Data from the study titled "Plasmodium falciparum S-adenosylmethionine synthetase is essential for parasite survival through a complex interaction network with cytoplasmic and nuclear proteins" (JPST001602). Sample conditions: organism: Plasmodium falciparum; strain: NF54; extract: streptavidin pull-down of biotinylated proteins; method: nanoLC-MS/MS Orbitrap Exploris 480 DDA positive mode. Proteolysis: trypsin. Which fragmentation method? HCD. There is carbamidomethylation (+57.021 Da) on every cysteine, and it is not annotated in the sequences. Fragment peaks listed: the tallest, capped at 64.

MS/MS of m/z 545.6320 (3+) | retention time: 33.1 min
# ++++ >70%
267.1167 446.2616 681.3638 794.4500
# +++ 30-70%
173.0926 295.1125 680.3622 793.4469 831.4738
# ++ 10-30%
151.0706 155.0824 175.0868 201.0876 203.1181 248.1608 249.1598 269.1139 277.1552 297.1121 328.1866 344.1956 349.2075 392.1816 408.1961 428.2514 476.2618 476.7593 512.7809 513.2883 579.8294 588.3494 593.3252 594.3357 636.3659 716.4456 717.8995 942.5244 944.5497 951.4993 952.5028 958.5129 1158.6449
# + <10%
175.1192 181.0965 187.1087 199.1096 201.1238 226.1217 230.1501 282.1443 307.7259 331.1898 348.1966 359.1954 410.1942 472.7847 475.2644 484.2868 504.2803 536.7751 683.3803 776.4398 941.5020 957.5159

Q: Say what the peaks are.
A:
173.0926 → a2
175.1192 → y1
201.0876 → b2
328.1866 → internal LDV
344.1956 → y3-NH3
392.1816 → internal YLD
472.7847 → y8 2+
475.2644 → y4
579.8294 → y10 2+
588.3494 → y5
636.3659 → y11 2+
681.3638 → b12 2+
716.4456 → y6
717.8995 → y12 2+
831.4738 → y7
944.5497 → y8
1158.6449 → y10

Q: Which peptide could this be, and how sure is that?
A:
1) AEYLDVIDKINSVR - 0.99
Probably mixed in: M(+15.99)FLSFPTTK/2 at m/z 544.28, with y2 248.1608, b2 295.1125, y3 349.2075, b3 408.1961, y4 446.2616, y6 680.3622, y7 793.4469